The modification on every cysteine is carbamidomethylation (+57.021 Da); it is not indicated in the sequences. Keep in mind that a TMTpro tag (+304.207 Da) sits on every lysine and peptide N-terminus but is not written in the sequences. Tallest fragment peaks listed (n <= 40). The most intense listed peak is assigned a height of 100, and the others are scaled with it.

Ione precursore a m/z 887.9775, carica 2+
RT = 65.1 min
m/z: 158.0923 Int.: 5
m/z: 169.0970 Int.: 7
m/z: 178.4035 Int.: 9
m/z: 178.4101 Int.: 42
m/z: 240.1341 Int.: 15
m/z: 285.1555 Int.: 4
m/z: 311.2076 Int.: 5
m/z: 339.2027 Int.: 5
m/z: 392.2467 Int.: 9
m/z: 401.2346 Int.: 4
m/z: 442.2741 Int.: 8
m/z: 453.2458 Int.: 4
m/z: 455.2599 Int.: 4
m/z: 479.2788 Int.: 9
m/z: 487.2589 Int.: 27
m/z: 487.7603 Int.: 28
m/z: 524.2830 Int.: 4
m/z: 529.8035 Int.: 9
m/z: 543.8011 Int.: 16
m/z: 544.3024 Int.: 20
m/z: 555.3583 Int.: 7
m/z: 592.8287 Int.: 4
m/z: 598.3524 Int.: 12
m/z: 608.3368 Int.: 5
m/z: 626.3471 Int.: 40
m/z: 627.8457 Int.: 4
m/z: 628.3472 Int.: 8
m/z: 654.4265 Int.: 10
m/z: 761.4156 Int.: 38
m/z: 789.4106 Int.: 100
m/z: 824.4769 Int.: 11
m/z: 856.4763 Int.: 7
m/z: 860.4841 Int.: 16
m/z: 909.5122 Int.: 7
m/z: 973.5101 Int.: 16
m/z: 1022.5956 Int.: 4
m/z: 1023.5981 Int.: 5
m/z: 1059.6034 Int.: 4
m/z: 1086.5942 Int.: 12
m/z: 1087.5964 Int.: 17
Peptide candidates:
#1 HLVM[Oxidation]GDIPAAVNAF - 0.80
#2 something unlisted - 0.20
Neutral mass: 1773.940 Da
Peak assignments:
m/z 442.27: b1
m/z 543.80: b7++
m/z 544.30: b7++ M+1
m/z 555.36: b2
m/z 627.85: b9++
m/z 654.43: b3
m/z 909.51: b6-CH4SO
m/z 973.51: b6
m/z 1022.60: b7-CH4SO
m/z 1023.60: b7-CH4SO M+1
m/z 1086.59: b7

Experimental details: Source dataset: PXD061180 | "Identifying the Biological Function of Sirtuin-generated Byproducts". Sample organism: Homo sapiens. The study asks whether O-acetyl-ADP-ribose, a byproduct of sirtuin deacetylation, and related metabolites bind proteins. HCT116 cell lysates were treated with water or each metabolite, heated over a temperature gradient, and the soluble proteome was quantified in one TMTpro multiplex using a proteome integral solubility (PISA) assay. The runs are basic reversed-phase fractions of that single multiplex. Recorded for this sample: strain: HCT116; material: cell lysate; extract: soluble fraction after 48-58 °C heat gradient; multiplexed treatments: water control, O-acetyl-ADP-ribose, ADP-ribose, nicotinamide, NAD, AMP (1 mM each). Digestion: trypsin. Measured on Orbitrap Fusion Lumos (HCD).